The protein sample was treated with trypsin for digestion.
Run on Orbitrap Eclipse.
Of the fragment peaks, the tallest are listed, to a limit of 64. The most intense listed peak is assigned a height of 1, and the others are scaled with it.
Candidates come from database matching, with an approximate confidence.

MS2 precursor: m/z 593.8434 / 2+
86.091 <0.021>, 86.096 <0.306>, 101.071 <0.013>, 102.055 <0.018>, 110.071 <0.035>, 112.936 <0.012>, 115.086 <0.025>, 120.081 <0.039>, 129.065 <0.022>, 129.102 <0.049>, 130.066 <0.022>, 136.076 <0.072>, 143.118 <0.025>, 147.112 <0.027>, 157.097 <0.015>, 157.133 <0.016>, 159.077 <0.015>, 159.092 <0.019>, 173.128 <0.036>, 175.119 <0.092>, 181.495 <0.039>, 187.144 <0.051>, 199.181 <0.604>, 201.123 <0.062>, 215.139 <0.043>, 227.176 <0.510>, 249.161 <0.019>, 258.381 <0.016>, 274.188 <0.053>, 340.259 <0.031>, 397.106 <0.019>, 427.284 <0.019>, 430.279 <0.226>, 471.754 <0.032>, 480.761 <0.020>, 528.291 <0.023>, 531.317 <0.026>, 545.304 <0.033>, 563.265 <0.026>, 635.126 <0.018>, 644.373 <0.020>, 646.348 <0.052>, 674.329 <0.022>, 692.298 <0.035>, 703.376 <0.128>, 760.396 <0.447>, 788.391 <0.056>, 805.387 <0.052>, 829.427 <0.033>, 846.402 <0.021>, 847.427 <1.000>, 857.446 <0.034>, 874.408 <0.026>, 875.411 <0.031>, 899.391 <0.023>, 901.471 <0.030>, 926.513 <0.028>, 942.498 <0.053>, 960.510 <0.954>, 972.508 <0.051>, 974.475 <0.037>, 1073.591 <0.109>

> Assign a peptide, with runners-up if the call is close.
ILLSGGTDGVVR (confidence 99%)

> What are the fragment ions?
175.119 y1; 274.188 y2; 430.279 y4; 545.304 y5; 646.348 y6; 703.376 y7; 760.396 y8; 847.427 y9; 960.510 y10; 480.761 y10++; 1073.591 y11; 227.176 b2; 340.259 b3; 942.498 y10-H2O; 471.754 y10-H2O++; 528.291 y11-H2O++; 199.181 a2; 129.102 internal-GV-CO; 157.097 internal-GV; 159.077 internal-GT; 173.128 internal-LS-CO; 201.123 internal-LS; 86.096 imm L/I

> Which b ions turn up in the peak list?
b2 and b3.